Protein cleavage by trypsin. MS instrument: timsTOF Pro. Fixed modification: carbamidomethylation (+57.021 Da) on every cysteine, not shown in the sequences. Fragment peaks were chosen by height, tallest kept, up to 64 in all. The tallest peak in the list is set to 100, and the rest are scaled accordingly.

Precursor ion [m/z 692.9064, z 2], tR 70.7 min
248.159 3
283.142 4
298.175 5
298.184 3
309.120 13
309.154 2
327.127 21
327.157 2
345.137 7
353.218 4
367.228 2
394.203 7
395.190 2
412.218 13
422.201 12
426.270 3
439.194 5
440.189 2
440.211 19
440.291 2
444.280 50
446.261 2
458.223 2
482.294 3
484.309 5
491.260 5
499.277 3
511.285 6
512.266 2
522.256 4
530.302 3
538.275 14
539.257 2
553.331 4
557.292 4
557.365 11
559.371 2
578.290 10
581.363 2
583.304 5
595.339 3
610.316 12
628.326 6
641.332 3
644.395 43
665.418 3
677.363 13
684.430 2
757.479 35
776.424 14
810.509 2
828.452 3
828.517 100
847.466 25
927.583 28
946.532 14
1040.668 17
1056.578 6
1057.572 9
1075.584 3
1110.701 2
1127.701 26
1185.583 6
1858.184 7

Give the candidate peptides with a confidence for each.
EQSLVALSLPVTK (99%)

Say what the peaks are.
248.159: y2 | 298.175: int. SLP | 327.127: b3-H2O | 345.137: b3 | 426.270: y4-H2O | 440.211: b4-H2O | 444.280: y4 | 458.223: b4 | 557.292: b5 | 557.365: y5 | 610.316: b6-H2O | 628.326: b6 | 644.395: y6 | 757.479: y7 | 810.509: y8-H2O | 828.517: y8 | 927.583: y9 | 1040.668: y10 | 1127.701: y11
Looks chimeric with: YFQVAVVSWGTK, charge 2, m/z 692.87; its peaks: 439.194: b3 | 491.260: y4 | 578.290: y5 | 677.363: y6 | 776.424: y7 | 847.466: y8 | 946.532: y9